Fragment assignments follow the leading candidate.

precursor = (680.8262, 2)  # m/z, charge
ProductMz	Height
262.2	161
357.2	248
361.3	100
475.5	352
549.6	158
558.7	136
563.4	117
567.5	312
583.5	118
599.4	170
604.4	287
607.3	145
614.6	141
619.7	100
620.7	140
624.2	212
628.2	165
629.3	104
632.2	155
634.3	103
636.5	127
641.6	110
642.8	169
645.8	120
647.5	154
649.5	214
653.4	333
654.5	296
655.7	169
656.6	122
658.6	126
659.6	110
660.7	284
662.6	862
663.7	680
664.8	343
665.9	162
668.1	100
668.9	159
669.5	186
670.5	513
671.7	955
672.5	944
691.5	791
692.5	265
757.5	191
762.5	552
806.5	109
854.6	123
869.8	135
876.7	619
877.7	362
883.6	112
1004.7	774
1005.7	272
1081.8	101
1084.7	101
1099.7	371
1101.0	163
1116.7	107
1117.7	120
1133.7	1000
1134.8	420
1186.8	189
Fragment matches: 262.2 is y2, 361.3 is y3, 475.5 is y4, 604.4 is y5, 691.5 is y6, 762.5 is y7, 876.7 is y8, 1004.7 is y9, 1133.7 is y10, 567.5 is y10^2, 624.2 is y11^2, 357.2 is b3, 599.4 is b5, 670.5 is b6, 757.5 is b7, 1099.7 is b10, 1186.8 is b11, 1081.8 is b10-H2O, 671.7 is prec-H2O^2, 692.5 is y6 isotope, 877.7 is y8 isotope, 1005.7 is y9 isotope, 1134.8 is y10 isotope
Candidates, best first:
1) NIEQNASENVSR: high, 99%
PTMs: none; Elemental formula: C53H89N19O23; Calculated mass: 1359.6379 Da; Share of listed intensity explained: 53%; Stretches of unproven order: none

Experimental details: Origin (species): Selaginella moellendorffii. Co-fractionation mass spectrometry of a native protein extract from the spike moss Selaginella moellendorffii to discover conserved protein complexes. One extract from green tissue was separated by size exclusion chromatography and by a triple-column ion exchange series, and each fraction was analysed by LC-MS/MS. Experimental condition: run type: fraction series; material: green tissue; extract: native protein extract, size exclusion chromatography; fraction: SEC fraction 12. The peptides result from digestion with trypsin. Tandem mass spectra were obtained on Orbitrap Fusion Lumos. The fragment scans are low resolution (about ±0.5 m/z).